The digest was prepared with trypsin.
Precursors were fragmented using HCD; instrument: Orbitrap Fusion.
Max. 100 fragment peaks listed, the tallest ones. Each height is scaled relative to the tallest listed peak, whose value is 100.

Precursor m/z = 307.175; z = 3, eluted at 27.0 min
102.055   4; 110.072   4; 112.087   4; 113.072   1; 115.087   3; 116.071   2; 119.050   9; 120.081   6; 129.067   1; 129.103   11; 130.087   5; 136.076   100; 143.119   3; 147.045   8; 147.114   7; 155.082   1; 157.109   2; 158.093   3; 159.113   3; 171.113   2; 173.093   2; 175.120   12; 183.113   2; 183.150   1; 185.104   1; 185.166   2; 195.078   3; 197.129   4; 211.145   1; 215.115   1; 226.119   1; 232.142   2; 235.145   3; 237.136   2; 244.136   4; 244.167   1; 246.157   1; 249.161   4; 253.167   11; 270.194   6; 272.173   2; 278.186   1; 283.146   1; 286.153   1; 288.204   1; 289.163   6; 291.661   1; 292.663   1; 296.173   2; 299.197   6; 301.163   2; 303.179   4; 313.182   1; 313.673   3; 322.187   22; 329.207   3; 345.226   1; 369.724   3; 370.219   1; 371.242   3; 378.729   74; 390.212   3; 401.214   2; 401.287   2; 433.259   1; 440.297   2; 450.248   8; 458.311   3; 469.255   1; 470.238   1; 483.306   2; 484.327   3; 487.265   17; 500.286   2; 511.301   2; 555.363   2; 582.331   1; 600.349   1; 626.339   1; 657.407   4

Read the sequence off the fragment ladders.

In neutral form, the 3+ precursor at m/z 307.175 has a mass of 918.503 Da.

y ladder as read from the C-terminus, with water plus a proton (19.018) as the base:
y1 175.120: +156.102 = R
y2 232.142: +57.022 = G
y3 289.163: +57.021 = G
y4 390.212: +101.049 = T
y5 487.265: +97.053 = P
Between the last y ion and the whole peptide (MH+): 432.25 = a gap, left open

So far the sequence reads [432.25 Da]PTGGR, with masses in place of the unread parts.

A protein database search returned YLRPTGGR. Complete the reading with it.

- YLR: calculated 432.249, observed 432.25
Whole peptide: calculated 918.504 Da, measured 918.503.

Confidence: confident
Explained peaks:
mz,ion
112.087,immonium R-NH3
136.076,immonium Y
157.109,y1-H2O
158.093,y1-NH3
175.120,y1
215.115,y2-NH3
232.142,y2
244.136,y5(2+)
249.161,a2
270.194,int LR
289.163,y3
313.182,y6-H2O(2+)
313.673,y6-NH3(2+)
322.187,y6(2+)
369.724,y7-H2O(2+)
370.219,y7-NH3(2+)
378.729,y7(2+)
390.212,y4
433.259,b3
469.255,y5-H2O
470.238,y5-NH3
487.265,y5
626.339,y6-NH3